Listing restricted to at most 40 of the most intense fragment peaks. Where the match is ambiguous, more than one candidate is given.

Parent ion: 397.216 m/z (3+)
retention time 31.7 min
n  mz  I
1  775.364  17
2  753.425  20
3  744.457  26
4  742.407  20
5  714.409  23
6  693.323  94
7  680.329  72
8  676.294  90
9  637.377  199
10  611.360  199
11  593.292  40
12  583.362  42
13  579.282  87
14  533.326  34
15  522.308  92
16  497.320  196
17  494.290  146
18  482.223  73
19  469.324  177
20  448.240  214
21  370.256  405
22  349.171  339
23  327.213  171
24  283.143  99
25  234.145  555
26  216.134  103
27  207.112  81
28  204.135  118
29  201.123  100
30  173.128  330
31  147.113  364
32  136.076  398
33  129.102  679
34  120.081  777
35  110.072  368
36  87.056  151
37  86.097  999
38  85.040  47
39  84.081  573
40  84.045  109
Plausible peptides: {"RGLAVNMVDSK": 0.99}
Elemental formula: C49H88N16O16S; Calculated mass: 1188.6285 Da; Share of listed intensity explained: 59%; Cleavages seen: 7 of 10; Observed mass: 1188.626 Da; Order not shown by the fragments: R1-L3, A4-V5
Labelled peaks:
ion	m/z
y1	147.113
y2	234.145
y3	349.171
y4	448.240
y5	579.282
y6	693.323
b3	327.213
b5	497.320
b6	611.360
b7	742.407
y1-H2O	129.102
y2-H2O	216.134
y6-NH3	676.294
y7-NH3	775.364
a5	469.324
a7	714.409
immonium K-NH3	84.081
immonium L/I	86.097
immonium N	87.056

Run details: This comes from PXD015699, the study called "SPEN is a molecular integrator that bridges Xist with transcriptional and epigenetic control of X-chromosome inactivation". Material from Mus musculus was analysed. Sample conditions: material: nuclear extract; extract: GFP-trap immunoprecipitate. Digestion: trypsin. For these measurements the instrument was Q Exactive HF-X and fragmentation was done by HCD.